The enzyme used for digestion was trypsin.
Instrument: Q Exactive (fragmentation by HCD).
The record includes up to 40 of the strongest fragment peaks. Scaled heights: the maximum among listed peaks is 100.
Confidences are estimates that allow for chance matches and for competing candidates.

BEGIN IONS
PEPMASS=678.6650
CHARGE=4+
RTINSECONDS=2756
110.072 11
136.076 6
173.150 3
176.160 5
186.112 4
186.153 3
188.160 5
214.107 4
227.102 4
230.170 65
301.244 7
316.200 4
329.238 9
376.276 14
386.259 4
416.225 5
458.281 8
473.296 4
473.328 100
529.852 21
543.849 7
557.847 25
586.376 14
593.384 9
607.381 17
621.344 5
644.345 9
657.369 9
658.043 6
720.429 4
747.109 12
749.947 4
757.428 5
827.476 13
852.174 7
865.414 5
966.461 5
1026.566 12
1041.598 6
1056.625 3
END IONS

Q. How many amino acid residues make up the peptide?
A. The peptide is 16 residues long.

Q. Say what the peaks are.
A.
internal PE: 227.10
tag ion: 230.17
a1+: 301.24
b1+: 329.24
y1+: 376.28
b2+: 458.28
y2+: 473.33
y5++: 529.85
b6++: 557.85
internal DIK(tmt): 586.38
b7++: 607.38
b4+: 644.35
b9++: 720.43
b14+++: 747.11
y9++: 749.95
b5+: 757.43
b11++: 827.48

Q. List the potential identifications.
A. (tmt)-VEGEIK(tmt)VPEVDIK(tmt)DPK(tmt)
ID confidence: 0.99

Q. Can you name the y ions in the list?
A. y1, y2, y5 and y9.

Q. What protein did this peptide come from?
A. AHNAK nucleoprotein (Ahnak, E9Q616), residues 3552 to 3567.

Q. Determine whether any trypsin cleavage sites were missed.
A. Total missed: 2 (after K6 and K13).

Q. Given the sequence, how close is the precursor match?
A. Theoretical m/z = 678.6646, thus error = +0.6 ppm.